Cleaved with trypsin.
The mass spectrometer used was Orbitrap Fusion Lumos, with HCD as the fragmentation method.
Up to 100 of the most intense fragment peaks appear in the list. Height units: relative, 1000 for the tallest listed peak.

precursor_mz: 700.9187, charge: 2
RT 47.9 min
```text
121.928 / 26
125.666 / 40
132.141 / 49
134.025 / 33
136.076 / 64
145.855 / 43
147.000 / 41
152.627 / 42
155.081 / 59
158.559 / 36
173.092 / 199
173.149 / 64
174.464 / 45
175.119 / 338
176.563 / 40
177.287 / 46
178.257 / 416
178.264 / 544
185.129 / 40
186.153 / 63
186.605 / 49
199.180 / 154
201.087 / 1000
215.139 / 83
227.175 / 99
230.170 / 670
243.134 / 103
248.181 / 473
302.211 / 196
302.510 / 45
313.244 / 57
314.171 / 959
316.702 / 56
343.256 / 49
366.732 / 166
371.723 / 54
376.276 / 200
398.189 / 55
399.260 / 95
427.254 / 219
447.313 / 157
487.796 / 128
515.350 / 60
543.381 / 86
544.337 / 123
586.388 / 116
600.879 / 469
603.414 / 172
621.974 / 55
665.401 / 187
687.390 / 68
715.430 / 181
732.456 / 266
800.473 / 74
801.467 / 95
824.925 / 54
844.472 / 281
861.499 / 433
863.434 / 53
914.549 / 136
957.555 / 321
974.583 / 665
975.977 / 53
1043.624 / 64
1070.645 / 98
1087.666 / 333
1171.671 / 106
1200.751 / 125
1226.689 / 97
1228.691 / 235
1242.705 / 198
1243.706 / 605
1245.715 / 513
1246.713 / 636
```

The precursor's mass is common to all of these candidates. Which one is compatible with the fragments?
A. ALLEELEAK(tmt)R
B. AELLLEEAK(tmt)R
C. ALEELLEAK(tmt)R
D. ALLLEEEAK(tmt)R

B, which is AELLLEEAK(tmt)R. The b and y ions that match come to 8 for A, 14 for B, 8 for C and 6 for D.

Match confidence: 99%
Matched peaks:
- 175.12: y1
- 603.41: y3
- 732.46: y4
- 861.50: y5
- 974.58: y6
- 487.80: y6^2
- 1087.67: y7
- 544.34: y7^2
- 1200.75: y8
- 600.88: y8^2
- 665.40: y9^2
- 201.09: b2
- 314.17: b3
- 427.25: b4
- 515.35: y2-NH3
- 586.39: y3-NH3
- 715.43: y4-NH3
- 844.47: y5-NH3
- 957.56: y6-NH3
- 1070.65: y7-NH3
- 173.09: a2
- 399.26: a4
- 199.18: int LL-CO
- 215.14: int EL-CO
- 227.18: int LL
- 243.13: int EL
- 687.39: int EEAK(tmt)
- 230.17: tag ion